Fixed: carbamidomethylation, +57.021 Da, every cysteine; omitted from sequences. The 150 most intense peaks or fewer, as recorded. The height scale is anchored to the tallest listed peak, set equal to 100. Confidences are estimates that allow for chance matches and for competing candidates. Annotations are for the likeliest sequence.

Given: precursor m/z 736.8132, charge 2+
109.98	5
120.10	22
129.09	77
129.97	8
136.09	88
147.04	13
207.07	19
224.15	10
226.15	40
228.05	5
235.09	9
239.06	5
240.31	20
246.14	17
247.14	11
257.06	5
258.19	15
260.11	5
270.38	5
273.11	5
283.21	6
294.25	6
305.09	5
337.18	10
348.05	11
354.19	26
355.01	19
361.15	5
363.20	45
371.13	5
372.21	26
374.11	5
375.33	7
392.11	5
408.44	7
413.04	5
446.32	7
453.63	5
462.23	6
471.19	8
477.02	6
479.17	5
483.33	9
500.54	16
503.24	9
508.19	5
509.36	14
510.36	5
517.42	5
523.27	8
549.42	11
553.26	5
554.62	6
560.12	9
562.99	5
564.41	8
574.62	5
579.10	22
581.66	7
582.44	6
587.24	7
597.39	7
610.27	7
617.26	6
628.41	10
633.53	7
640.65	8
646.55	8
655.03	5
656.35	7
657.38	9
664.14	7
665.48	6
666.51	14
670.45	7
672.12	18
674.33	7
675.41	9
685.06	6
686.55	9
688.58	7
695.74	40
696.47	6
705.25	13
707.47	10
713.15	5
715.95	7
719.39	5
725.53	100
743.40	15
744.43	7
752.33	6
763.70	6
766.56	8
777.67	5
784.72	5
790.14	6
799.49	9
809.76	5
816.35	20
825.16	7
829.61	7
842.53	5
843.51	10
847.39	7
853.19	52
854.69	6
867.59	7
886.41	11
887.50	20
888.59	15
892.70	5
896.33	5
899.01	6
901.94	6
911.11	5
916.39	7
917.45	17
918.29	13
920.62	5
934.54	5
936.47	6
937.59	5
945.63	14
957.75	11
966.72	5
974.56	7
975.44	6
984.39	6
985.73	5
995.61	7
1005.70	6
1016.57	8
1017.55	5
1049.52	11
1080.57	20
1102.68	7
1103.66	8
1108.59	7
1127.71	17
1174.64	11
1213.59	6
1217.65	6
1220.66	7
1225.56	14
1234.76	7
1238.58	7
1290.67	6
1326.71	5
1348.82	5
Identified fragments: 147.04 y_1, 294.25 y_2, 509.36 y_4, 656.35 y_5, 816.35 y_6, 917.45 y_7, 1080.57 y_8, 1238.58 y_10, 235.09 b_2, 657.38 b_6, 129.09 y_1-H2O, 375.33 b_4-H2O, 207.07 a_2, 799.49 b_7-H2O or y_6-NH3, 136.09 Imm-Y, 510.36 y_4 iso1
Peptide matches:
1. FSGTYTCM(ox)NTFK [firm, 99%]
Modifications: oxidation on M8; Theoretical neutral mass: 1471.6112 Da; Precursor mass error: +0.4 ppm; Share of listed intensity explained: 20%; Neutral mass: 1471.612 Da; Order not shown by the fragments: F1-S2, G3-T4, N9-T10

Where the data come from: The proteins were cleaved with trypsin. MS/MS acquired on Orbitrap Eclipse. MS2 resolution: low (0.5 m/z tolerance).